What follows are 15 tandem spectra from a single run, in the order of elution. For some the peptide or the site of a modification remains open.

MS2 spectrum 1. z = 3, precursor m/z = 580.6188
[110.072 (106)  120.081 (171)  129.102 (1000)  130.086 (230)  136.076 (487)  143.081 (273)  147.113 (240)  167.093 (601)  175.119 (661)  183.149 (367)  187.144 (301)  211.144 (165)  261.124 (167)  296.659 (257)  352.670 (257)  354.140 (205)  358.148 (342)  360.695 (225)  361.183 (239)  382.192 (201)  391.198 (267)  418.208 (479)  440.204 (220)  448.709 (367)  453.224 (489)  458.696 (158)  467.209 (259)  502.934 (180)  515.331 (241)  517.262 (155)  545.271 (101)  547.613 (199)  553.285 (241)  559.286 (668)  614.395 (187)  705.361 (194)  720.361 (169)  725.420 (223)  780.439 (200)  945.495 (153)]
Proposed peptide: SM[Oxidation]PIRKDDEVQIVR with a calcium ion in place of two protons (+37.947 Da) (unlocalised) (0.40)
Annotation:
y1: 175.119
y6-H2O++: 382.192
y6++: 391.198
y7-NH3++: 440.204
y7++: 448.709
y4: 515.331
p-CH4SO+++: 559.286
y5: 614.395
b7-CH4SO: 780.439

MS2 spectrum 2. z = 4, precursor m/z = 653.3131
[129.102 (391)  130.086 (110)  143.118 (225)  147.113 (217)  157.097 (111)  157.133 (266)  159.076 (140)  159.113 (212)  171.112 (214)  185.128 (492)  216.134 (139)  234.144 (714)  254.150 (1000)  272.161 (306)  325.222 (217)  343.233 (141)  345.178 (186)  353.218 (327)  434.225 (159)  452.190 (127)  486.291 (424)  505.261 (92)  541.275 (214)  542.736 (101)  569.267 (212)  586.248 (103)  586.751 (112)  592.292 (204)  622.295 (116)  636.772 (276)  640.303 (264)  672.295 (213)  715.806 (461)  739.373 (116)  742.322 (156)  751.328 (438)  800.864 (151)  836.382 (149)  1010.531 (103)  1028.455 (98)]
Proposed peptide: none found

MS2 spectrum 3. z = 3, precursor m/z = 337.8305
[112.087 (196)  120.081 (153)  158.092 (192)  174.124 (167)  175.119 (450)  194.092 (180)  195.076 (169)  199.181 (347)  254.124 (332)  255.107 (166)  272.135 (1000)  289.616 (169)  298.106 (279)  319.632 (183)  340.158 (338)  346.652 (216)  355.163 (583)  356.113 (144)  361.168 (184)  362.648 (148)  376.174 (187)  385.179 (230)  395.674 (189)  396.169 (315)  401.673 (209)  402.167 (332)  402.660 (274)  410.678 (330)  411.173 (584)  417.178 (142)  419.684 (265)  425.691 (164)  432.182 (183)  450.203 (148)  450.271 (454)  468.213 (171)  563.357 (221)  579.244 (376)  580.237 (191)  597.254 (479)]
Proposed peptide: unidentified

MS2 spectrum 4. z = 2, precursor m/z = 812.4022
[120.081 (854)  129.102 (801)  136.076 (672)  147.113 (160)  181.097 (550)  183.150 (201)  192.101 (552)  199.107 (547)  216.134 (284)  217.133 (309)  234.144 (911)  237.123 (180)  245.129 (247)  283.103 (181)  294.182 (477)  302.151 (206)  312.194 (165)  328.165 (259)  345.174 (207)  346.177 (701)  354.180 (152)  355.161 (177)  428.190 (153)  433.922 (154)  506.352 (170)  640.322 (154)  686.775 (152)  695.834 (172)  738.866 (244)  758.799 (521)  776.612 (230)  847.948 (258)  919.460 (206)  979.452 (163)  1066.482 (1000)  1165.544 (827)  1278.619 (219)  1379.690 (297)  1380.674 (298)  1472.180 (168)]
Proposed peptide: FPTLVSHQESLESK with a sodium ion in place of a proton (+21.982 Da) (unlocalised) (0.90)
Annotation:
imm F: 120.081
y1-H2O: 129.102
y1: 147.113
PT-H2O internal: 181.097
PT internal: 199.107
y2-H2O: 216.134
a2: 217.133
y2: 234.144
b2: 245.129
PTL-H2O internal: 294.182
PTL internal: 312.194
b3-H2O: 328.165
y3-H2O: 345.174
b3: 346.177
b12++: 695.834
y13++: 738.866
y8: 979.452
y9: 1066.482
y10: 1165.544
y11: 1278.619
y12: 1379.690

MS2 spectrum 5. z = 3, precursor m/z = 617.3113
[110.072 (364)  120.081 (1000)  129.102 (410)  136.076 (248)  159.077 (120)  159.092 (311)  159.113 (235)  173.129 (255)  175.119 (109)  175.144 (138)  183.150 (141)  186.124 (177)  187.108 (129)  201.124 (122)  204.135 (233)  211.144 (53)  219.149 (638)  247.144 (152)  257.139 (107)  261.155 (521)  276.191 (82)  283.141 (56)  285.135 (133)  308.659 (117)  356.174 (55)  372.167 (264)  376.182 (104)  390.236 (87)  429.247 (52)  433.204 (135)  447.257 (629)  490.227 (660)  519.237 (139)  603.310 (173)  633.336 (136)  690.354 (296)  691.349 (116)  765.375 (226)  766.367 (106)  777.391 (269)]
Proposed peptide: FVYAHFPINASIGGD[Carbamidomethyl]GK (0.50); or FVYAHFPINASIGGDGK[Carbamidomethyl] (0.25)
Annotation for the leading candidate:
imm H: 110.072
imm F: 120.081
y1-H2O: 129.102
imm Y: 136.076
AS internal: 159.077
SI-CO internal: 173.129
PI-CO internal: 183.150
y2-H2O: 186.124
y2-NH3: 187.108
SI internal: 201.124
y2: 204.135
PI internal: 211.144
a2: 219.149
b2: 247.144
HF-CO internal: 257.139
HF internal: 285.135
AHF internal: 356.174
YAH internal: 372.167
y3: 376.182
y4: 433.204
y5: 490.227
YAHF internal: 519.237
y6: 603.310
b6: 765.375

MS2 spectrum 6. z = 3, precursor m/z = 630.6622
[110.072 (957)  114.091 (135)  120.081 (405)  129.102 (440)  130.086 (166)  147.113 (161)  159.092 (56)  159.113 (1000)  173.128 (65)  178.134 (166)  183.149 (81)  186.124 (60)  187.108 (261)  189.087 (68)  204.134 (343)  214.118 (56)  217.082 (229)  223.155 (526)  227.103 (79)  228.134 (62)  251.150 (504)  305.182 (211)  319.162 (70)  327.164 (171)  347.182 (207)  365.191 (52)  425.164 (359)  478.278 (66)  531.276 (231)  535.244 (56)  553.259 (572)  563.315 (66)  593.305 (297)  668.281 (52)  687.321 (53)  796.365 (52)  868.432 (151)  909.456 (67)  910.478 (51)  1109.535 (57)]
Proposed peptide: HLNLDFQLIKDPETGK + a sodium ion in place of a proton (+21.982 Da) (site open) (0.90)
Annotation:
imm H: 110.072
imm F: 120.081
y1-H2O: 129.102
y1-NH3: 130.086
y1: 147.113
y2-H2O: 186.124
y2-NH3: 187.108
y2: 204.134
a2: 223.155
LN internal: 228.134
b2: 251.150
y3: 305.182
b3-H2O: 347.182
b3: 365.191
b4: 478.278
y5-H2O: 535.244
y5: 553.259
b5: 593.305
y6: 668.281
b7: 868.432
y8: 909.456

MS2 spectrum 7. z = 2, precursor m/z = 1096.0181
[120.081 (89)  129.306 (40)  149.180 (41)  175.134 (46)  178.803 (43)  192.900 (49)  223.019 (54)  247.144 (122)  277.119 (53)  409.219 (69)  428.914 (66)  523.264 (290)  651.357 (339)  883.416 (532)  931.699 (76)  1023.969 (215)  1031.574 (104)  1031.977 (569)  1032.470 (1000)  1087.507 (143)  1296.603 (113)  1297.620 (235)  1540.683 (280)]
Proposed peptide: VFEVSLADLQGDEDNAYRK + a sodium ion in place of a proton (+21.982 Da) (site open) (0.40)
Annotation:
imm F: 120.081
b2: 247.144
y5: 651.357
b8: 883.416
p-NH3++: 1087.507
b12: 1296.603
b14: 1540.683

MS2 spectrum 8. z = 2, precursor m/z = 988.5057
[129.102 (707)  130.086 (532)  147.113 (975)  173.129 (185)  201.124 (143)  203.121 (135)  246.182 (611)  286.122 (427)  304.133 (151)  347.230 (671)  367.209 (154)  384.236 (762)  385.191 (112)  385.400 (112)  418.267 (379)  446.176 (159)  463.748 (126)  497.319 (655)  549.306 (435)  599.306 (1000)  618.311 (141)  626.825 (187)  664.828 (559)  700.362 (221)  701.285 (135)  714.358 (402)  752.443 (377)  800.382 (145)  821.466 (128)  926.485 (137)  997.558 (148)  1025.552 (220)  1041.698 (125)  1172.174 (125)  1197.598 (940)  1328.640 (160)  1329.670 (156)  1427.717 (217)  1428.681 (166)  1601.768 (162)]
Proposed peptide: LNRLPSAC[Propionamide]VGDMVMATVK (0.75)
Annotation:
y1-H2O: 129.102
y1-NH3: 130.086
y1: 147.113
TV-CO internal: 173.129
TV internal: 201.124
y2: 246.182
MAT-H2O internal: 286.122
MAT internal: 304.133
y3: 347.230
b3-NH3: 367.209
b3: 384.236
y4: 418.267
b4: 497.319
y5: 549.306
b11++: 599.306
b12++: 664.828
b13++: 714.358
b7: 752.443
b8: 926.485
a9: 997.558
b9: 1025.552
b11: 1197.598
b12: 1328.640
b13: 1427.717

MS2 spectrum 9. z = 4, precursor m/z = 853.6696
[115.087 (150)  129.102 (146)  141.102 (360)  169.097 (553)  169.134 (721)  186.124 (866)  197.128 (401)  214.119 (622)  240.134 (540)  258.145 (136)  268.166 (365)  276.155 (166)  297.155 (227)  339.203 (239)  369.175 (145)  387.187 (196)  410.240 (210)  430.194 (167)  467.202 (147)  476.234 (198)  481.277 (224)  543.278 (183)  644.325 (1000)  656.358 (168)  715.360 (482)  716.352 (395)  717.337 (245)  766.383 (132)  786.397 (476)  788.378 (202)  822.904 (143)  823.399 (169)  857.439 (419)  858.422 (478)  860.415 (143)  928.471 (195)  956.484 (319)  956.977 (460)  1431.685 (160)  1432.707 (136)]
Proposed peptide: not identified

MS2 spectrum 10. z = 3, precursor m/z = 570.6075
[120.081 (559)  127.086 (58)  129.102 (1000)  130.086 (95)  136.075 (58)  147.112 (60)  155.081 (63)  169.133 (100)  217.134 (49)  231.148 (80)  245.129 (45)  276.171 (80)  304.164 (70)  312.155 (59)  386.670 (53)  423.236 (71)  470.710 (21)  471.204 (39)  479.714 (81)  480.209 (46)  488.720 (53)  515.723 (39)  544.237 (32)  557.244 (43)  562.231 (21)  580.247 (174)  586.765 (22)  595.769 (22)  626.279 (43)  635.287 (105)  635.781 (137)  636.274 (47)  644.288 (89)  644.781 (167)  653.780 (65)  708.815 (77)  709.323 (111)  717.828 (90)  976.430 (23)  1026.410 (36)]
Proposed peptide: FKFPVDSVELYAEK, carrying a calcium ion in place of two protons (+37.947 Da) at an undetermined site (0.90)
Annotation:
imm F: 120.081
y1-H2O: 129.102
y1-NH3: 130.086
imm Y: 136.075
y1: 147.112
FP-CO internal: 217.134
FP internal: 245.129
b2: 276.171
PVD internal: 312.155
y6-H2O++: 386.670
b3: 423.236
y8-H2O++: 479.714
y8-NH3++: 480.209
y8++: 488.720
b9++: 544.237
y10-H2O++: 586.765
y10++: 595.769
y11-H2O++: 635.287
y11-NH3++: 635.781
y11++: 644.288
y12-H2O++: 708.815
b12-NH3++: 709.323
b12++: 717.828
y8: 976.430

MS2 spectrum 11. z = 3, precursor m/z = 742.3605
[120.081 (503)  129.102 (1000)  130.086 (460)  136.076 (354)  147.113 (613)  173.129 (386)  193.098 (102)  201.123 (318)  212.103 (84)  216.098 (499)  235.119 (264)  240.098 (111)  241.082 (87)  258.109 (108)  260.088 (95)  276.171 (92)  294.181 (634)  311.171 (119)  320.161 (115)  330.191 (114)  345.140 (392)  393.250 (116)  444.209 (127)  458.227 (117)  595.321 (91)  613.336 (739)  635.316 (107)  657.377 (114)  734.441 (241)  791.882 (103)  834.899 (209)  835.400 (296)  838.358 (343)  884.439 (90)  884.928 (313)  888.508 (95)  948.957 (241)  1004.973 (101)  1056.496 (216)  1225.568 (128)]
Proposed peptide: ISQEVSGDALGEEFKGYVFK, carrying a sodium ion in place of a proton (+21.982 Da) at an undetermined site (0.45); or LSQEVSGDALGEEFKGYVFK, carrying a sodium ion in place of a proton (+21.982 Da) at an undetermined site (0.45)
Annotation for the leading candidate:
imm F: 120.081
y1-H2O: 129.102
y1-NH3: 130.086
imm Y: 136.076
y1: 147.113
a2: 173.129
b2: 201.123
SQ internal: 216.098
QE-H2O internal: 240.098
QE internal: 258.109
SGD internal: 260.088
y2-H2O: 276.171
y2: 294.181
b3-H2O: 311.171
GYV internal: 320.161
SQE internal: 345.140
y3: 393.250
SQEV internal: 444.209
b4: 458.227
y5: 613.336
y15++: 834.899
b16++: 835.400
y16++: 884.439
y7: 888.508
y17++: 948.957
y19++: 1056.496
y10: 1225.568

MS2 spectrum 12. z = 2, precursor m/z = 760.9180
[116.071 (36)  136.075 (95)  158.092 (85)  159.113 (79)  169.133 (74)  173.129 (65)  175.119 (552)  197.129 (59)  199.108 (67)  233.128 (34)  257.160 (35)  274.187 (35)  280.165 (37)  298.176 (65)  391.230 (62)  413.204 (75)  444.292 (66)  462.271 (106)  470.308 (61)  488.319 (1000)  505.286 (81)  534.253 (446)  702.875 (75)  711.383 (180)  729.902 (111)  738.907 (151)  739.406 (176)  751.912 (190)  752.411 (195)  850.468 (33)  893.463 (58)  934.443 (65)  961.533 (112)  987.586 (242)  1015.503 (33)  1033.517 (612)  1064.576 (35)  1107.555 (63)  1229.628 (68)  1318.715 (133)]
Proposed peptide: VPTVDVSVVDLTVR with a sodium ion in place of a proton (+21.982 Da) (unlocalised) (0.90)
Annotation:
y1-NH3: 158.092
a2: 169.133
y1: 175.119
b2: 197.129
PT internal: 199.108
y2-NH3: 257.160
y2: 274.187
b3-H2O: 280.165
b3: 298.176
y4-H2O: 470.308
y4: 488.319
b5: 534.253
y13-NH3++: 702.875
y13++: 711.383
p-H2O++: 751.912
p-NH3++: 752.411
y9: 987.586
b10-H2O: 1015.503
b10: 1033.517
y10-NH3: 1107.555
b12-H2O: 1229.628

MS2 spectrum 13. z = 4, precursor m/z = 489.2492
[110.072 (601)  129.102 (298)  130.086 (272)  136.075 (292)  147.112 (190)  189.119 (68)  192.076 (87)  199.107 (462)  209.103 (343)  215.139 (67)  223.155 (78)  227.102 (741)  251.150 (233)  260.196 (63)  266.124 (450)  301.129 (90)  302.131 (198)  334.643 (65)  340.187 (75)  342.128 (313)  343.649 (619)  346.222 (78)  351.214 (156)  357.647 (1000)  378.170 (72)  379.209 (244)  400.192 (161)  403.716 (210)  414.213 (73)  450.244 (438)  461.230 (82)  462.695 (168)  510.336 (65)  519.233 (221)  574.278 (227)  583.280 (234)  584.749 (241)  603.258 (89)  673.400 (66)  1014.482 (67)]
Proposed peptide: AHGLAPEIPEDLYHLIK with a calcium ion in place of two protons (+37.947 Da); the site is not settled (0.90)
Annotation:
imm H: 110.072
y1-H2O: 129.102
y1-NH3: 130.086
imm Y: 136.075
y1: 147.112
PE-CO internal: 199.107
b2: 209.103
HL-CO internal: 223.155
PE internal: 227.102
HL internal: 251.150
y2: 260.196
b3: 266.124
YH internal: 301.129
IPE internal: 340.187
PED internal: 342.128
a4: 351.214
b7++: 357.647
b4: 379.209
LYH internal: 414.213
b5: 450.244
y4: 510.336
b11++: 584.749
y5: 673.400

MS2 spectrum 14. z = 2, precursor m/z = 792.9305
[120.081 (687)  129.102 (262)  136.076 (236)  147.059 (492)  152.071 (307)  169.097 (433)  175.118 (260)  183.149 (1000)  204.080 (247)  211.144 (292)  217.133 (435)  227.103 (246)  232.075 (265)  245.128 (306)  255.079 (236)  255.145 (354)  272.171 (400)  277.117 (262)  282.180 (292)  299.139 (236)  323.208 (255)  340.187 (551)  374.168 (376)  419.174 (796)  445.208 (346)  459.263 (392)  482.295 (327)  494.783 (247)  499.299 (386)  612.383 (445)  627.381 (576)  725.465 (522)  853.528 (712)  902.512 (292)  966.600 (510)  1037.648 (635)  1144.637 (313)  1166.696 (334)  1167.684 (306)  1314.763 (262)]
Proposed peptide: C[Propionamide]PFEAIQIINLPR (0.70)
Annotation:
imm F: 120.081
a1: 147.059
y1: 175.118
LP-CO internal: 183.149
LP internal: 211.144
PF-CO internal: 217.133
PF internal: 245.128
y2-NH3: 255.145
y2: 272.171
FE internal: 277.117
b3: 419.174
PFEA internal: 445.208
y4: 499.299
y5: 612.383
y6: 725.465
y7: 853.528
y8: 966.600
y9: 1037.648
y10: 1166.696

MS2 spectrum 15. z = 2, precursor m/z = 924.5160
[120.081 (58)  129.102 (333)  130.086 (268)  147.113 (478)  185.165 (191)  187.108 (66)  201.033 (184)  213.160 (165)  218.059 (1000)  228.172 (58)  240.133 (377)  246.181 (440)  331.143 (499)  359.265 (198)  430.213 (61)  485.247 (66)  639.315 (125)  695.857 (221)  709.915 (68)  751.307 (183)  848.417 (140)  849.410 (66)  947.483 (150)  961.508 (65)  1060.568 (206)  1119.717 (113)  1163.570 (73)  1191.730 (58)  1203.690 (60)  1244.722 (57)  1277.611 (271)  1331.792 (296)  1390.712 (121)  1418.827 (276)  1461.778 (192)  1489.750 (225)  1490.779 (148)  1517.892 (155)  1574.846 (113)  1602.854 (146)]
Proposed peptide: GC[Carbamidomethyl]IVSPDLSVLNLVIVK, carrying a sodium ion in place of a proton (+21.982 Da) at an undetermined site (0.90)
Annotation:
y1-H2O: 129.102
y1-NH3: 130.086
y1: 147.113
IV-CO internal: 185.165
VS internal: 187.108
IV internal: 213.160
b2: 218.059
y2-H2O: 228.172
y2: 246.181
b3: 331.143
y3: 359.265
b4: 430.213
y13++: 709.915
b7: 751.307
b11: 1163.570
b12: 1277.611
y12: 1331.792
b13: 1390.712
y13: 1418.827
y14: 1517.892
b15: 1602.854

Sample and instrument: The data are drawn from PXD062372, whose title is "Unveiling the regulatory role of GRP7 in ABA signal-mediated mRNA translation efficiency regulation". The sample was prepared from Arabidopsis thaliana. The study examines how abscisic acid signalling regulates mRNA translation efficiency in Arabidopsis through the RNA-binding proteins GRP7 and GRP8. In this proteomics part, FLAG-tagged ribosomal protein eL18 was immunoprecipitated from transgenic seedlings to identify ribosome-associated proteins, with wild-type Col-0 seedlings as the negative control. Recorded for this sample: material: seedlings, 3 days old; strain: Col-0; genotype: pACTIN2::FLAG-eL18y transgenic; extract: anti-FLAG immunoprecipitate; method: in-gel digest, nanoLC-MS/MS Q Exactive. Enzyme used for proteolysis: trypsin. How were the ions fragmented? By HCD.